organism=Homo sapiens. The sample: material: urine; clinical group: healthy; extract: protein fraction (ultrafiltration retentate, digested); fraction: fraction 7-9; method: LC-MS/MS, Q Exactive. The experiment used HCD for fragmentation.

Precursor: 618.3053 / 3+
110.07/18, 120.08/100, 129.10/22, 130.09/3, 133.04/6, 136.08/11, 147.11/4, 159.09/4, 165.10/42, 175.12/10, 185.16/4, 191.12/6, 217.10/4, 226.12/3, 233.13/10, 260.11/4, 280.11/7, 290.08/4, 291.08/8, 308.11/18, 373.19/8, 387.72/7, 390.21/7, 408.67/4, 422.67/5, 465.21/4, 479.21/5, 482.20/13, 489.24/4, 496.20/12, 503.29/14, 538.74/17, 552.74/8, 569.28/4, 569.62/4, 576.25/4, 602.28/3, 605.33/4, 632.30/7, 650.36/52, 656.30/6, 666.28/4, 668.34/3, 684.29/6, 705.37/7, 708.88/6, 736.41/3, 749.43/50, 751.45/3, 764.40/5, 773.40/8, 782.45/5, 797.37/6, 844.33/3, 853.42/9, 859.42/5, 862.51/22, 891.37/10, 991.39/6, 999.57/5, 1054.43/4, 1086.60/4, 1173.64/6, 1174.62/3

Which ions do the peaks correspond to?
110.07 = imm H | 120.08 = imm F | 133.04 = imm C(cam) | 175.12 = y(1) | 280.11 = a(2) | 290.08 = int(C[+57.0215]E) | 308.11 = b(2) | 373.19 = y(3)-NH3 | 390.21 = y(3) | 496.20 = b(8)++ | 503.29 = y(4) | 552.74 = b(9)++ | 569.28 = y(14)+++ | 569.62 = y(14)+++ iso1 | 602.28 = b(10)++ | 650.36 = y(5) | 708.88 = y(12)++ | 749.43 = y(6) | 764.40 = y(13)-H2O++ | 773.40 = y(13)++ | 853.42 = y(14)++ | 862.51 = y(7) | 991.39 = b(8) | 999.57 = y(8) | 1086.60 = y(9) | 1173.64 = y(10)

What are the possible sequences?
FC[+57.0215]EDKSSHLVFINTR
How sure: secure